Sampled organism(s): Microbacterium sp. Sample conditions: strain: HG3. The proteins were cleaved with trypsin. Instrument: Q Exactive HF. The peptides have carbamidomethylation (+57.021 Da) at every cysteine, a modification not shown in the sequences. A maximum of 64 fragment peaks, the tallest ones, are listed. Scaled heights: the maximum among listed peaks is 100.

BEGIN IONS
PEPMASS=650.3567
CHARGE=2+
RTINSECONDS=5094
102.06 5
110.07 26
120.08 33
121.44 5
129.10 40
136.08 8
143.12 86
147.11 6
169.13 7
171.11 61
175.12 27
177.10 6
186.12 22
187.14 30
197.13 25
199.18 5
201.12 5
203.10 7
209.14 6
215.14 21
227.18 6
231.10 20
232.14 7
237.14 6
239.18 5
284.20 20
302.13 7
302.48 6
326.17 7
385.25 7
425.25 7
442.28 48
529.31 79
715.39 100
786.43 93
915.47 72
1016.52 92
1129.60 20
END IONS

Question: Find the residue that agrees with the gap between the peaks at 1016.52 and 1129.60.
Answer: A residue mass of 113.08, that of leucine or isoleucine (L/I), matches the observed gap of 113.08.

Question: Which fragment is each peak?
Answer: 102.06 -> imm(E), 143.12 -> a2, 171.11 -> b2, 175.12 -> y1, 187.14 -> internal LT-CO, 197.13 -> internal LT-H2O, 199.18 -> internal IL-CO, 203.10 -> internal TE-CO, 215.14 -> internal LT, 227.18 -> internal IL, 231.10 -> internal TE, 232.14 -> y2, 284.20 -> b3, 302.13 -> internal TEA, 385.25 -> b4, 425.25 -> y4-NH3, 442.28 -> y4, 529.31 -> y5, 715.39 -> y6, 786.43 -> y7, 915.47 -> y8, 1016.52 -> y9, 1129.60 -> y10

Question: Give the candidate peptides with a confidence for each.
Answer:
  GILTEAWSPLGR [99%]

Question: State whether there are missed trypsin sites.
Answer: None.